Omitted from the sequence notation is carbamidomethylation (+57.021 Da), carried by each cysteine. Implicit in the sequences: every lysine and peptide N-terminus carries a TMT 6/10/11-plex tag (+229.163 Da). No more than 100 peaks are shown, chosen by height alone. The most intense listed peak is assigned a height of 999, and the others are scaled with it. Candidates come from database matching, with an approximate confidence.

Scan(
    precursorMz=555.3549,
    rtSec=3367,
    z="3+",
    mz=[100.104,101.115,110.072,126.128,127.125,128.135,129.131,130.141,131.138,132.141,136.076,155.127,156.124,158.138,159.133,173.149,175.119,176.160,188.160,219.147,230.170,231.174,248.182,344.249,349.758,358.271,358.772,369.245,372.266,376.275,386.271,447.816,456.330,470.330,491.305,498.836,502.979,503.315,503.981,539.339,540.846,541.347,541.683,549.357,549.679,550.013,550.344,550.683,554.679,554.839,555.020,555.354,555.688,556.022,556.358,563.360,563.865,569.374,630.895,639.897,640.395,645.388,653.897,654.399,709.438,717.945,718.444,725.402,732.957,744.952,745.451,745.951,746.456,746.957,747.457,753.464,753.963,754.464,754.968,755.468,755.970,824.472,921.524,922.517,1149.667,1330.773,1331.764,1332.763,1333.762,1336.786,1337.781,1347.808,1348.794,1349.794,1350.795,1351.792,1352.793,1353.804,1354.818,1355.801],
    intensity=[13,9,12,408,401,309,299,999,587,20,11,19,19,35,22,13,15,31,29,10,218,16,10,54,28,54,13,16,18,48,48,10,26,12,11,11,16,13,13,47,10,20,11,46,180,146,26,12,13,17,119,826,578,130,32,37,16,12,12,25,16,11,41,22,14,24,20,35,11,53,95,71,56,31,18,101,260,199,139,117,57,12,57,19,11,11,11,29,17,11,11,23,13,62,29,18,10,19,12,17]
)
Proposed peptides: {"RKPVGEYK": "near certain"}
Modifications: only the fixed ones; Precursor error: +2.3 ppm; Bonds covered: 7 of 7; Measured neutral mass: 1663.043 Da; Order taken from the database: none
Explained peaks:
tag reporter 126.13
tag reporter 127.13
tag reporter 128.14
tag reporter 129.13
tag reporter 130.14
tag reporter 131.14
tag reporter M+1 132.14
immonium Y 136.08
tag ion 230.17
tag ion M+1 231.17
b2(2+) 372.27
y1 376.28
b1 386.27
b4(2+) 470.33
b5(2+) 498.84
y2 539.34
precursor-17(3+) 549.68
precursor-17(3+) M+1 550.01
precursor-17(3+) M+2 550.34
precursor-17(3+) M+3 550.68
precursor(3+) 555.35
precursor(3+) M+1 555.69
precursor(3+) M+2 556.02
precursor(3+) M+3 556.36
b6(2+) 563.36
b6(2+) M+1 563.87
y7-18(2+) 630.90
y7(2+) 639.90
y7(2+) M+1 640.40
y4 725.40
y5 824.47
y6 921.52

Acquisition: Species: Canis lupus familiaris. Sample details: material: blood plasma. Protein cleavage by trypsin. The mass spectrometer was Q Exactive Plus.